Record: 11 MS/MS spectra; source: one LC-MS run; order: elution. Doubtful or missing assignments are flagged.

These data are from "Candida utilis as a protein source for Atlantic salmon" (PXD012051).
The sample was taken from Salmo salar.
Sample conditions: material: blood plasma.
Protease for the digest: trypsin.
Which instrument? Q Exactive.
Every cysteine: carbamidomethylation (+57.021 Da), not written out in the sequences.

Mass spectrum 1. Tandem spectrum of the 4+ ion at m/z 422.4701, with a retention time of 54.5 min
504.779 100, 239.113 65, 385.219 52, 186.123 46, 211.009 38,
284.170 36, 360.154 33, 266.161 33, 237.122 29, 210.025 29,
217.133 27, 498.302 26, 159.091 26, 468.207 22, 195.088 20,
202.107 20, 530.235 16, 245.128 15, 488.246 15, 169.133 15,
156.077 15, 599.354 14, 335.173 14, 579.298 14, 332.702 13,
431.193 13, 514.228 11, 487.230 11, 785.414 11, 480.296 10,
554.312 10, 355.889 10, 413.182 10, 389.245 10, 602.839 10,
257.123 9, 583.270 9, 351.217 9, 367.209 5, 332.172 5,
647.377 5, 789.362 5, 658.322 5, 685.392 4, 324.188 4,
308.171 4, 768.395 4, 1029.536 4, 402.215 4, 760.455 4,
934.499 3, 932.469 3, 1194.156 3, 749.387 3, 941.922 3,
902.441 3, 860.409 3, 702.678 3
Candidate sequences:
1) [Carbamyl]-GKWDKPFDATLTHK 0.50
2) GKWDK[Carbamyl]PFDATLTHK 0.10
3) other 0.40
The peaks do not settle the modification site.
Fragment assignments for the first candidate: immonium W at 159.091; y2-H2O at 266.161; y2 at 284.170; int. PFD at 360.154; y3-H2O at 367.209; y3 at 385.219; int. PFDA at 431.193; y4-H2O at 480.296; int. DKPF at 488.246; y4 at 498.302; b4 at 530.235; y5 at 599.354; b5 at 658.322; y7-NH3 at 768.395; y7 at 785.414; b7 at 902.441; y8 at 932.469; y9 at 1029.536

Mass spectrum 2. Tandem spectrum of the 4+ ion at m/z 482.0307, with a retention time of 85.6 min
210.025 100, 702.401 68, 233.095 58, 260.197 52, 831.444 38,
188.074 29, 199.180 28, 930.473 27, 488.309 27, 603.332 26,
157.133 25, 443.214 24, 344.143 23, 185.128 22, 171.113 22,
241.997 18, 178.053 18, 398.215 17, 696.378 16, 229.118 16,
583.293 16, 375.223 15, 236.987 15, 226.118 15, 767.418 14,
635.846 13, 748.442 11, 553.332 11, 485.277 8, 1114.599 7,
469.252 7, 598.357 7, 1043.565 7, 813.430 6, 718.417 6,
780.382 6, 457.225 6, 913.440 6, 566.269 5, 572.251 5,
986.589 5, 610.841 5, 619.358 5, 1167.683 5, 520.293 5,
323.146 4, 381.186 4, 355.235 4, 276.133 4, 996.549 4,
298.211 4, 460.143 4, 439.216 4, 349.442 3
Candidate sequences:
1) VALLAVDKAIYALNAHNK via the M+1 peak 0.99
Calculated mass: 1923.0942 Da
Residues the ladder does not order: V1-A2, L3-K8, H16-K18
Fragment assignments: b2 at 171.113; y3-NH3 at 381.186; y3 at 398.215; y8-NH3++ at 457.225; y4 at 469.252; y5-NH3 at 566.269; y5 at 583.293; y6 at 696.378; y7 at 767.418; y8 at 930.473; y9 at 1043.565; y10 at 1114.599

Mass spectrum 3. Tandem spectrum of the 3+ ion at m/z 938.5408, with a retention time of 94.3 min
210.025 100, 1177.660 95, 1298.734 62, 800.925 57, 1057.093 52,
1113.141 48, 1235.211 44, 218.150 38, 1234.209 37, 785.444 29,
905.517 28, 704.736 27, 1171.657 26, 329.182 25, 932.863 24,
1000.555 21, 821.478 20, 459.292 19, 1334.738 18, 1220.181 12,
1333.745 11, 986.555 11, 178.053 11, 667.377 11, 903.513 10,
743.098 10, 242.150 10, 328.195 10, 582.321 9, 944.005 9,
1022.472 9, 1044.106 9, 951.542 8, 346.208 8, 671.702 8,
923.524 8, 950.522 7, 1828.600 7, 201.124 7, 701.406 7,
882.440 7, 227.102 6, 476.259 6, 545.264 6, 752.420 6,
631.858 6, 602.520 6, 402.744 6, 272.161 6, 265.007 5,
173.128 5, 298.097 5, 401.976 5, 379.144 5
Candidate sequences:
1) VPAHAVITRPETRGDVVSILLELQAK via the M+1 peak 0.90
Calculated mass: 2811.5971 Da
Residues the ladder does not order: V1-A5, V6-E11, T12-D15, V16-L21
Fragment assignments: y2-NH3 at 201.124; y2 at 218.150; y3-H2O at 328.195; y3-NH3 at 329.182; y3 at 346.208; y4 at 459.292; b5 at 476.259; b15++ at 800.925; y15++ at 821.478; b21++ at 1113.141; b11 at 1171.657; b22++ at 1177.660; b23++ at 1234.209; b25++ at 1333.745

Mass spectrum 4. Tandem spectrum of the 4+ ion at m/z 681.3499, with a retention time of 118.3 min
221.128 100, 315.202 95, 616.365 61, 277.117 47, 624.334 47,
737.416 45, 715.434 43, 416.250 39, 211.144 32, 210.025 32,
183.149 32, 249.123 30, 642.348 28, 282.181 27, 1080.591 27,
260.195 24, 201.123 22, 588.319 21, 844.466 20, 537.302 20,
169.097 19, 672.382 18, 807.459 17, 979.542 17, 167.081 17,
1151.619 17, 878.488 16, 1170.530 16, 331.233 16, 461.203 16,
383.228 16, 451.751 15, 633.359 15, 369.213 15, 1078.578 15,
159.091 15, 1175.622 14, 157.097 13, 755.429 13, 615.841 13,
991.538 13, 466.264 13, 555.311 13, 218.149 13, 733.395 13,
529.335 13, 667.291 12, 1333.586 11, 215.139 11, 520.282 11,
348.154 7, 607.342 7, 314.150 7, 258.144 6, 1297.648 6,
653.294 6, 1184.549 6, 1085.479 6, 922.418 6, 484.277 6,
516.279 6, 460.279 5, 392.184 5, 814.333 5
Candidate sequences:
1) TFSSDFEVKEYVLPSFEVSLTPAK via the M+2 peak 0.99
Calculated mass: 2719.3633 Da
Residues the ladder does not order: T1-F2, S3-E7, V8-E10, V12-L13, A23-K24
Fragment assignments: int. PA at 169.097; int. LP-CO at 183.149; y2-NH3 at 201.123; int. LP at 211.144; int. LT at 215.139; y2 at 218.149; a2 at 221.128; b2 at 249.123; int. KE at 258.144; int. FE at 277.117; y3 at 315.202; int. LTPA at 383.228; y4 at 416.250; int. PSFE at 461.203; y5 at 529.335; y11++ at 588.319; y6 at 616.365; b11++ at 667.291; y7 at 715.434; b7 at 814.333; y8 at 844.466; y9 at 991.538; y10 at 1078.578; b10 at 1170.530; y11 at 1175.622; b11 at 1333.586

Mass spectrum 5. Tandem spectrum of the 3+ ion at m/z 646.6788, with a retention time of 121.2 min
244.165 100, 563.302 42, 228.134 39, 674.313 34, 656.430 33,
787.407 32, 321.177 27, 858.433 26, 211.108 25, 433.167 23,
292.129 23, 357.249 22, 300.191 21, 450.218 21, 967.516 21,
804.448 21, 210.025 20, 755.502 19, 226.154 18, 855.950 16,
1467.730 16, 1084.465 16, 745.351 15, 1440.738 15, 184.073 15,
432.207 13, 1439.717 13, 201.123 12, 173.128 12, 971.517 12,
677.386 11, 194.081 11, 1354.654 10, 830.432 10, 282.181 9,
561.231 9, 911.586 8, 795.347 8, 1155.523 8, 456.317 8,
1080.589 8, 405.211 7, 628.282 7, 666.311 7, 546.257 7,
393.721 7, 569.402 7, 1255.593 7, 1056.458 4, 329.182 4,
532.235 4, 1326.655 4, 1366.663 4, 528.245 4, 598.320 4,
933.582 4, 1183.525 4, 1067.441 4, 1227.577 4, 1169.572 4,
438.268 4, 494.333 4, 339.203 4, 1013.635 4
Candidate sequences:
1) VQTSIDEMTGVVSIVLPK, carrying a sodium ion in place of a proton (+21.982 Da) at an undetermined site 0.90
Fragment assignments: b2-NH3 at 211.108; y2-H2O at 226.154; b2 at 228.134; y2 at 244.165; int. VSI-H2O at 282.181; int. VSI at 300.191; b3 at 329.182; y3 at 357.249; y4 at 456.317; y5 at 569.402; y6 at 656.430; b6 at 666.311; y7 at 755.502; b7 at 795.347; y16++ at 855.950; y9 at 911.586; a10 at 1056.458; b10 at 1084.465; a11 at 1155.523; b11 at 1183.525

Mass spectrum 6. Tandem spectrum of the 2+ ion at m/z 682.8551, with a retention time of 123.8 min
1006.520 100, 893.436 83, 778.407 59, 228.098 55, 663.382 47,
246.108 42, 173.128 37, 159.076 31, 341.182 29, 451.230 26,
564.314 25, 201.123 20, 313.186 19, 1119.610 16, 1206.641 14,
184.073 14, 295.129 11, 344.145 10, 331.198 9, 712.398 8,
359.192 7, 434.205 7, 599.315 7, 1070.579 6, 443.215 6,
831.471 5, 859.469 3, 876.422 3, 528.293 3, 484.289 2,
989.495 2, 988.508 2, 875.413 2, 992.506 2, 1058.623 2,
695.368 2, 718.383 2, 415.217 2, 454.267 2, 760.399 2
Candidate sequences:
1) SASILDDVLRFE 0.99
Calculated mass: 1363.6983 Da
Residues the ladder does not order: S1-A2, F11-E12
Fragment assignments: b2 at 159.076; int. SI-CO at 173.128; int. SI at 201.123; b3-H2O at 228.098; b3 at 246.108; y2 at 295.129; a4 at 331.198; b4-H2O at 341.182; int. LDD at 344.145; b4 at 359.192; y3-NH3 at 434.205; int. LDDV at 443.215; y3 at 451.230; b5-H2O at 454.267; int. DVLR at 484.289; y4 at 564.314; y5 at 663.382; y6-H2O at 760.399; y6 at 778.407; y7 at 893.436; y8-H2O at 988.508; y8-NH3 at 989.495; y8 at 1006.520; b10 at 1070.579; y9 at 1119.610; y10 at 1206.641

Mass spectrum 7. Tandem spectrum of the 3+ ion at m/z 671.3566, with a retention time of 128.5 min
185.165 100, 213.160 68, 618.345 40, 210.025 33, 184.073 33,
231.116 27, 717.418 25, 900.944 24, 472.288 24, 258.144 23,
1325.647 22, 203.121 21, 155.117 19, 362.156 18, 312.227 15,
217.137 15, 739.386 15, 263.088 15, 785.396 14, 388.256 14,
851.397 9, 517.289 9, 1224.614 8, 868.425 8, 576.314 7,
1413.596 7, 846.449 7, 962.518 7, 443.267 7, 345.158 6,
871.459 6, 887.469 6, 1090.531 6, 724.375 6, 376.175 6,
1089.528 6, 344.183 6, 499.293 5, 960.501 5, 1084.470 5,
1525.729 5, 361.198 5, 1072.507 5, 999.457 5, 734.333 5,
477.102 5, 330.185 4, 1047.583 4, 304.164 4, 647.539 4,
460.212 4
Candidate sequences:
1) IVVMMITLENEVTELQK with a sodium ion in place of a proton (+21.982 Da) (unlocalised) 0.90
Fragment assignments: a2 at 185.165; int. VM-CO at 203.121; b2 at 213.160; int. VM at 231.116; y2-NH3 at 258.144; int. MM at 263.088; b3 at 312.227; int. VVM at 330.185; int. TEL at 344.183; int. VMM at 362.156; int. MMI at 376.175; y3 at 388.256; b4 at 443.267; y4-H2O at 499.293; y4 at 517.289; y5 at 618.345; y6 at 717.418; y13++ at 785.396; y7 at 846.449; y8 at 960.501; y10 at 1224.614; y11 at 1325.647

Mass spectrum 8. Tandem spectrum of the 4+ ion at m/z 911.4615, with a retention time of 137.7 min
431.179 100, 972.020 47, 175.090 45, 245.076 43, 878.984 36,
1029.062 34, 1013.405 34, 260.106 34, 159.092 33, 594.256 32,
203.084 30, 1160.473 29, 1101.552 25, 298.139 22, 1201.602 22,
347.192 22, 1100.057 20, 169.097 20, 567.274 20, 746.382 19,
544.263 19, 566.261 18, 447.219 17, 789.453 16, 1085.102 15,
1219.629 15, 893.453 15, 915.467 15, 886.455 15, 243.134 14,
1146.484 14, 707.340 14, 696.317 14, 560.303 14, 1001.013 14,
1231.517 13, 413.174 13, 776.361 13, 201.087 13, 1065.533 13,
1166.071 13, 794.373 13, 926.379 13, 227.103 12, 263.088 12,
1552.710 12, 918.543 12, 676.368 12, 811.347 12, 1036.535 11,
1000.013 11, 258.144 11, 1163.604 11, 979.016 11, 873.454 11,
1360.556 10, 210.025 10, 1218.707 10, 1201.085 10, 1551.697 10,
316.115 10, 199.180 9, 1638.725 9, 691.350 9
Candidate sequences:
1) LVKPLPADKFNTVFGEWILIEAFSDDEGYAEK via the M+1 peak 0.70
2) other 0.30
Fragment assignments: immonium W at 159.092; y2-H2O at 258.144; y3 at 347.192; y5 at 567.274; y6 at 696.317; y7 at 811.347; b16++ at 878.984; y8 at 926.379; b17++ at 972.020; y9 at 1013.405; b19++ at 1085.102; y10 at 1160.473; y11 at 1231.517; y12 at 1360.556

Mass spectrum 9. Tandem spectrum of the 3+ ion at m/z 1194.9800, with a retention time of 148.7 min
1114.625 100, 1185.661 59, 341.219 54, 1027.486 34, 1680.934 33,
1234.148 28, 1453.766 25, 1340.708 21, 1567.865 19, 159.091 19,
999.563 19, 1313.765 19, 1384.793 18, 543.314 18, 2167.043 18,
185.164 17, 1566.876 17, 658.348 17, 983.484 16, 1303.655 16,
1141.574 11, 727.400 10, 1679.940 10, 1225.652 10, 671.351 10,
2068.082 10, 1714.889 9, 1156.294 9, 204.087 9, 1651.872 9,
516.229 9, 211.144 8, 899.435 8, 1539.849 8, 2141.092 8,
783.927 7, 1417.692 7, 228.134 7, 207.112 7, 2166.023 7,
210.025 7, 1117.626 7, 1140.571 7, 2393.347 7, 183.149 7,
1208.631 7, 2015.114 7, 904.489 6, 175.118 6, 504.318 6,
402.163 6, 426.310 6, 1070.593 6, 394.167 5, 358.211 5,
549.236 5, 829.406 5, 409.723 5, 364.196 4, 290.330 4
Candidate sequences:
1) SFSSFSALRPFLIILWSDQ[Deamidated]AKAPLFVGRVTEP via the M+2 peak 0.70
2) SFSSFSALRPFLIILWSDQAKAPLFVGRVTEP via the M+3 peak 0.20
The extra dalton could be deamidation or an isotope peak.
Fragment assignments for the first candidate: immonium W at 159.091; int. PL-CO at 183.149; a2 at 207.112; int. PL at 211.144; int. PFL at 358.211; y6 at 658.348; b13++ at 727.400; b14++ at 783.927; y8 at 904.489; b9 at 983.484; y9-H2O at 999.563; y10 at 1114.625; y11 at 1185.661; b22-NH3++ at 1225.652; b22++ at 1234.148; y12 at 1313.765; b12 at 1340.708; y13 at 1384.793; b13 at 1453.766; b14 at 1566.876; b15 at 1679.940; b15 iso1 at 1680.934; b18 at 2068.082

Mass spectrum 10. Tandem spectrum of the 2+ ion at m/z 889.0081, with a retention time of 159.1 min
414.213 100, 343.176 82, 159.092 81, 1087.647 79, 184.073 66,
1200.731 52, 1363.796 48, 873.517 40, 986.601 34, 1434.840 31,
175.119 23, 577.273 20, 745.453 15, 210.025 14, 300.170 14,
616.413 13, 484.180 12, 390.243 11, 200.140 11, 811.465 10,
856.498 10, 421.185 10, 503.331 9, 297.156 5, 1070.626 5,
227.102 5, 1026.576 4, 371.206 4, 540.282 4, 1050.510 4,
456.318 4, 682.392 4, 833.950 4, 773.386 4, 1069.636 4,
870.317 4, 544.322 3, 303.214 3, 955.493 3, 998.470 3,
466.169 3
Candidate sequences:
1) [Carbamyl]-LWAYLTIQELLSKR 0.85
2) other 0.15
Calculated mass: 1775.9934 Da
Residues the ladder does not order: L1-W2
Fragment assignments: immonium W at 159.092; y1 at 175.119; y2 at 303.214; b2 at 343.176; y3 at 390.243; b3 at 414.213; int. WAY at 421.185; y4 at 503.331; y9++ at 544.322; b4 at 577.273; y5 at 616.413; y11++ at 682.392; y6 at 745.453; b6-H2O at 773.386; y7-NH3 at 856.498; y7 at 873.517; y8 at 986.601; y9-H2O at 1069.636; y9-NH3 at 1070.626; y9 at 1087.647; y10 at 1200.731; y11 at 1363.796; y12 at 1434.840

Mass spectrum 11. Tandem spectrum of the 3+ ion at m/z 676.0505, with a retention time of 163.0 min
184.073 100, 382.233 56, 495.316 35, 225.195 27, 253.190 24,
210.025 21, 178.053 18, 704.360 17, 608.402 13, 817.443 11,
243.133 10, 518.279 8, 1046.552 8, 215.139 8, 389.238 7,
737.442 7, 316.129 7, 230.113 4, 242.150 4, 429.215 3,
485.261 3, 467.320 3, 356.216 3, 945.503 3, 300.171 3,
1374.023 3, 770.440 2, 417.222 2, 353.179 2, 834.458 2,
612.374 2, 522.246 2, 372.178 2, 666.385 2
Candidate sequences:
1) EELIAVVREGIKEFVHR via the M+2 peak 0.35
2) other 0.65
Fragment assignments: b3 at 372.178; b4 at 485.261; y13++ at 770.440